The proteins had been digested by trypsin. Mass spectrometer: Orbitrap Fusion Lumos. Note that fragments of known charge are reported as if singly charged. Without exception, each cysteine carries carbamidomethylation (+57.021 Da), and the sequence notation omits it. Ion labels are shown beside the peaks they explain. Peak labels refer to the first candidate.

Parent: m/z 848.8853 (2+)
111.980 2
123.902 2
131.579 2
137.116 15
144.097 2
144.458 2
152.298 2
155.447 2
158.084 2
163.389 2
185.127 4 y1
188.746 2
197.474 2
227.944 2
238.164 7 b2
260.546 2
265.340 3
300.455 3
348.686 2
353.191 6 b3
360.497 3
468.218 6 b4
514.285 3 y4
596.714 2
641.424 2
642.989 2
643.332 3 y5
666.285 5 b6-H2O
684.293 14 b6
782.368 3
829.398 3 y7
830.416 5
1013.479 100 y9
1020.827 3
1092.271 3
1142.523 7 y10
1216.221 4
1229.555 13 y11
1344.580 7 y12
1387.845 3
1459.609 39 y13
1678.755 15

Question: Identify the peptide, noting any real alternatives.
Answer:
  TK(+8)DDSEPSGEETVER(+10), probability 0.99

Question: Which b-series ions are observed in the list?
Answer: b2, b3, b4 and b6.

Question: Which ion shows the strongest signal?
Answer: m/z 1013.479 corresponds to y9, i.e. the last 9 residues (PSGEETVER), charge 1+.

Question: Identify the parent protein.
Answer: Inositol 1,4,5-triphosphate receptor associated 2 (IRAG2, Q12912), residues 440 to 454.